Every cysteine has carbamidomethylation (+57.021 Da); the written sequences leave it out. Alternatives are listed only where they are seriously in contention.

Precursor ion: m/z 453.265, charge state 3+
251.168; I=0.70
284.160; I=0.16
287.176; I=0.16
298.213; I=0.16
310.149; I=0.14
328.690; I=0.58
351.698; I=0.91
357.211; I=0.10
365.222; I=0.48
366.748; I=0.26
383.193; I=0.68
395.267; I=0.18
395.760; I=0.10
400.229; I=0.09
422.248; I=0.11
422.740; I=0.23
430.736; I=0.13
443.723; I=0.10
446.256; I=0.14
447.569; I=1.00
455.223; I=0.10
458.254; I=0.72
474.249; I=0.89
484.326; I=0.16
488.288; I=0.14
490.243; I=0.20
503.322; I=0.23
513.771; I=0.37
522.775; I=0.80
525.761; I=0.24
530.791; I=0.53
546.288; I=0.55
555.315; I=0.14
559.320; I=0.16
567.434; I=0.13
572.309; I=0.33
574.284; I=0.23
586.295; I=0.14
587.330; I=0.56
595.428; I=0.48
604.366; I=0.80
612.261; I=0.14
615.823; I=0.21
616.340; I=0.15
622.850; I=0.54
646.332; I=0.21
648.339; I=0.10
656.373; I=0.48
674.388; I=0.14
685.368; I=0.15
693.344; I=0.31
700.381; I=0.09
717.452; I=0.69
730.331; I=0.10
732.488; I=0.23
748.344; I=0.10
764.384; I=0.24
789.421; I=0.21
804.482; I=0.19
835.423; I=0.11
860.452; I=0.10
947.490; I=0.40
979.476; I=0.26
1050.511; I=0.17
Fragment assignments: y6 674.388, y7 +D 789.421, y8 +A 860.452, y8 2+ 430.736, y9 +S 947.490, y9 2+ 474.249, y10 2+ +L 530.791, y11 2+ +L 587.330, y12 2+ +A 622.850, b3 +IAL 298.213
Suggested sequence: IALLSADKSNAVR 99%
Molecular formula: C58H104N18O19
Share of listed intensity explained: 19%
Further peaks fit a co-eluting peptide: TSLTAAITK, charge 2, m/z 453.27; its peaks: y5 503.322, y6 604.366, y7 717.452, y8 804.482

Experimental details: Sample organism: Myxococcus xanthus DK 1622. The sample: strain: DK1622 background; material: cells. Digestion: trypsin. Which instrument and fragmentation? Orbitrap Exploris 480 and HCD.